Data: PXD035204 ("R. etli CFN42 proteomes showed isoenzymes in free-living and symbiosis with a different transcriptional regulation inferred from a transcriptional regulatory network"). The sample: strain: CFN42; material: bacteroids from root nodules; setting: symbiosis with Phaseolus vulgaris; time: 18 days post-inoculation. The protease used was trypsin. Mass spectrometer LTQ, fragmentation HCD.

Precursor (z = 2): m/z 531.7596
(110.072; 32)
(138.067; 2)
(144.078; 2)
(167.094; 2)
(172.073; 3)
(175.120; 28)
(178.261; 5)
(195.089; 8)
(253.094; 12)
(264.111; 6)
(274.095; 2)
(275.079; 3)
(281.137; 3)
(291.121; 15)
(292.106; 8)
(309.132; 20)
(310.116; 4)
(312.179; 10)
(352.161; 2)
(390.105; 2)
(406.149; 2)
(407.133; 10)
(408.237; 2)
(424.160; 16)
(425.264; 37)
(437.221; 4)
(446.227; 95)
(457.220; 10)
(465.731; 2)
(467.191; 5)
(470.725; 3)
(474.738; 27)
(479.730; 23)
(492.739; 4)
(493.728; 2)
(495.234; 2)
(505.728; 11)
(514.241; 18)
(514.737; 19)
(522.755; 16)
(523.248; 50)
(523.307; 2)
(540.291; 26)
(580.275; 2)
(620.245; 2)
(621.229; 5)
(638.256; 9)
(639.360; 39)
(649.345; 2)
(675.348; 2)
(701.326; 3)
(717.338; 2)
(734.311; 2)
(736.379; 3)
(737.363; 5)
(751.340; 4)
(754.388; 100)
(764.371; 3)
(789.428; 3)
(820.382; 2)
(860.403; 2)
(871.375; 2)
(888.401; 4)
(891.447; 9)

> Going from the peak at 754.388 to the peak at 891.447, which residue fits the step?
The separation is 137.059, consistent with histidine (H) at residue mass 137.059.

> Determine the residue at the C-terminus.
Arginine, written R.

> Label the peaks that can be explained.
{"175.120": "y(1) +R", "312.179": "y(2) +H", "425.264": "y(3) +L", "540.291": "y(4) +D", "639.360": "y(5) +V", "754.388": "y(6) +D", "891.447": "y(7) +H", "446.227": "y(7)++", "474.738": "y(8)++ +G", "172.073": "b(2) +NG", "309.132": "b(3) +H", "424.160": "b(4) +D", "638.256": "b(6) +VD", "751.340": "b(7) +L", "888.401": "b(8) +H", "408.237": "y(3)-NH3", "736.379": "y(6)-H2O", "737.363": "y(6)-NH3", "437.221": "y(7)-H2O++", "465.731": "y(8)-H2O++", "291.121": "b(3)-H2O", "292.106": "b(3)-NH3", "406.149": "b(4)-H2O", "407.133": "b(4)-NH3", "620.245": "b(6)-H2O", "621.229": "b(6)-NH3", "734.311": "b(7)-NH3", "871.375": "b(8)-NH3", "144.078": "a(2)", "281.137": "a(3)", "860.403": "a(8)", "522.755": "prec-H2O++", "523.248": "prec-NH3++", "167.094": "int GH-CO", "195.089": "int GH", "253.094": "int HD", "310.116": "int GHD", "352.161": "int HDV", "467.191": "int HDVD", "110.072": "immonium H"}

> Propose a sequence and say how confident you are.
NGHDVDLHR
P(correct): 99%
Also possible: none in contention

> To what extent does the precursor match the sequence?
By calculation the m/z is 531.7574, which means an error of +4.1 ppm.

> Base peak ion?
Ion y(6) is the peak at m/z 754.388: the last 6 residues (DVDLHR), charge 1+.

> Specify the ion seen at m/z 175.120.
Ion y(1) is the peak at m/z 175.120: the last residue (R), charge 1+.

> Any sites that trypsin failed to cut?
The peptide contains none.